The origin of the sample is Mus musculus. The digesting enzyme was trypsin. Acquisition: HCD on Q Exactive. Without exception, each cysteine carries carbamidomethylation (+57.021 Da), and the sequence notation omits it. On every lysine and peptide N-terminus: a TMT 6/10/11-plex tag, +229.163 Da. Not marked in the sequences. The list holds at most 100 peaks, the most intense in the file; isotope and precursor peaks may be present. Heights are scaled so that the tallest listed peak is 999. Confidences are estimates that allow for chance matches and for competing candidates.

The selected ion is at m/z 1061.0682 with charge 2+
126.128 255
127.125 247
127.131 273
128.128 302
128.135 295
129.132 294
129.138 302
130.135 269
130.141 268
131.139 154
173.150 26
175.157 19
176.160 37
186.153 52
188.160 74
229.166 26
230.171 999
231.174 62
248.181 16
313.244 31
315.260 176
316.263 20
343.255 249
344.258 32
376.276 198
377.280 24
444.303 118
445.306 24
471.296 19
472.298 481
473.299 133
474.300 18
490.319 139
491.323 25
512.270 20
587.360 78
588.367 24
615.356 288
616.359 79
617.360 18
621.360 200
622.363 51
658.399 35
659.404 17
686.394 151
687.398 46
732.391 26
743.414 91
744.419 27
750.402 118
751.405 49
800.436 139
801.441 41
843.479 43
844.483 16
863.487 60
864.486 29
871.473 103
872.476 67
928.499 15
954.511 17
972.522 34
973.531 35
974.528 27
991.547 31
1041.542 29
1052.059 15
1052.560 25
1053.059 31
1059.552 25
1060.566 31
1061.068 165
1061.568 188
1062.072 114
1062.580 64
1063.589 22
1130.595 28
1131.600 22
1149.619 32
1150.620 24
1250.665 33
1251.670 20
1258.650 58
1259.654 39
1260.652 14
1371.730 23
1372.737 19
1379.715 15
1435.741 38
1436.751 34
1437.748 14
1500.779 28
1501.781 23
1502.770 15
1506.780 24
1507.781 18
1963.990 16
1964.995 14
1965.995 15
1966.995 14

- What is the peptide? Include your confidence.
  LEE(me)AGGATSAQIEMNK - 90%

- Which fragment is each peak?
  126.128 reporter
127.125 reporter
127.131 reporter
128.128 reporter
128.135 reporter
129.132 reporter
129.138 reporter
130.135 reporter
130.141 reporter
131.139 reporter
230.171 tag ion
231.174 tag ion isotope
315.260 a1
316.263 a1 isotope
343.255 b1
344.258 b1 isotope
376.276 y1
377.280 y1 isotope
444.303 a2
445.306 a2 isotope
472.298 b2
473.299 b2 isotope
474.300 b2 2nd isotope
490.319 y2
491.323 y2 isotope
587.360 a3
588.367 a3 isotope
615.356 b3
616.359 b3 isotope
617.360 b3 2nd isotope
621.360 y3
622.363 y3 isotope
658.399 a4
659.404 a4 isotope
686.394 b4
687.398 b4 isotope
732.391 y4-H2O
743.414 b5
744.419 b5 isotope
750.402 y4
751.405 y4 isotope
800.436 b6
801.441 b6 isotope
843.479 a7
844.483 a7 isotope
863.487 y5
864.486 y5 isotope
871.473 b7
872.476 b7 isotope
954.511 b8-H2O
972.522 b8
973.531 y6-H2O
974.528 y6-H2O isotope
991.547 y6
1041.542 b9-H2O
1052.059 precursor-H2O++
1052.560 precursor-NH3++
1053.059 precursor-NH3++ isotope
1061.068 precursor++
1061.568 precursor++ isotope
1062.072 precursor++ 2nd isotope
1062.580 precursor++ 3rd isotope
1130.595 b10
1131.600 b10 isotope
1149.619 y8
1150.620 y8 isotope
1250.665 y9
1251.670 y9 isotope
1258.650 b11
1259.654 b11 isotope
1260.652 b11 2nd isotope
1371.730 b12
1372.737 b12 isotope
1435.741 y12
1436.751 y12 isotope
1437.748 y12 2nd isotope
1500.779 b13
1501.781 b13 isotope
1506.780 y13
1507.781 y13 isotope

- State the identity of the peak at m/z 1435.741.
  The identity of the m/z 1435.741 peak is y12: the last 12 residues (GGATSAQIEMNK), charge 1+.

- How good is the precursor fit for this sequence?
  The calculated value is m/z 1061.0667, and the resulting error is +1.4 ppm.

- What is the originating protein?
  Myosin-2 (Myh2, G3UW82), residues 1157 to 1172 (not unique: other genes encoding it, 2).

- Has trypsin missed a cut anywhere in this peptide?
  No site was missed.